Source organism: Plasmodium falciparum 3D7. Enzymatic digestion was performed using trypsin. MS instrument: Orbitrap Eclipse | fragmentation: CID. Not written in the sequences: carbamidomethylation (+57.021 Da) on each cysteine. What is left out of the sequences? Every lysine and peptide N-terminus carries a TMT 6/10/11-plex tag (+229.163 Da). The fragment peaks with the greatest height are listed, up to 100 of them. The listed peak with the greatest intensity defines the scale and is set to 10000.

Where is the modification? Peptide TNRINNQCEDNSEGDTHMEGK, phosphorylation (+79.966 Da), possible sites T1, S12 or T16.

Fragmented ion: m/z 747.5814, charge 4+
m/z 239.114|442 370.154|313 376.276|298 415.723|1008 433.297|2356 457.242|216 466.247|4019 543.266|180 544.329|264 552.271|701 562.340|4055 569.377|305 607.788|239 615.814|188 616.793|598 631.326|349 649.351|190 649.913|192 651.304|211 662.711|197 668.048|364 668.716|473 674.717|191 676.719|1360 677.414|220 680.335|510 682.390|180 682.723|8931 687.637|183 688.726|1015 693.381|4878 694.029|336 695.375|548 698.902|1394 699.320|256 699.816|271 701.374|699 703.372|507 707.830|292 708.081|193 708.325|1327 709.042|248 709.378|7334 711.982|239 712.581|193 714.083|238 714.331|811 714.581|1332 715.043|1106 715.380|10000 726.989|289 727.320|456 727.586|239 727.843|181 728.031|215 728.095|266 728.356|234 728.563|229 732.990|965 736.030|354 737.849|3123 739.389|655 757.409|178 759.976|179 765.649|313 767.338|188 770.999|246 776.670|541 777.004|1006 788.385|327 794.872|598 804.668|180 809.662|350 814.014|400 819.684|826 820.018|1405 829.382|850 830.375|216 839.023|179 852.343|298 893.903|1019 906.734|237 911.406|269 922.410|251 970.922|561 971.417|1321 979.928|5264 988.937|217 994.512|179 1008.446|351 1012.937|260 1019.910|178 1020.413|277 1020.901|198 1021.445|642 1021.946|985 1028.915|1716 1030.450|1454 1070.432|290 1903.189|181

When tested against y(6)++ at 466.247, y(8)++ at 552.271 and b(15)++ at 1028.915, the placement at S12 holds and the placement at T16 does not. Take b(9)++ at 680.335, b(10)++ at 737.849 and b(11)++ at 794.872: this evidence fits S12 and not T1. The modification is on S12: TNRINNQCEDNS(+79.97)EGDTHMEGK.

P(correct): 0.99
Fragment ions: internal TH at 239.114, internal THM at 370.154, y(1)+ at 376.276, y(5)++ at 415.723, y(2)+ at 433.297, y(6)-H2O++ at 457.242, y(6)++ at 466.247, y(8)-H2O++ at 543.266, y(3)-H2O+ at 544.329, y(8)++ at 552.271, y(3)+ at 562.340, y(9)-H2O++ at 607.788, b(8)++ at 615.814, y(9)++ at 616.793, y(10)-H3PO4++ at 651.304, b(9)++ at 680.335, y(4)+ at 693.381, y(11)-H3PO4++ at 708.325, b(10)++ at 737.849, b(17)+++ at 765.649, b(11)++ at 794.872, b(12)-H3PO4++ at 829.382, b(19)+++ at 852.343, b(13)-H3PO4++ at 893.903, b(14)-H3PO4++ at 922.410, b(15)-H3PO4++ at 979.928, b(15)-H2O++ at 1019.910, b(15)-H2O++ isotope at 1020.413, b(15)++ at 1028.915, b(16)-H3PO4++ at 1030.450, b(16)-H2O++ at 1070.432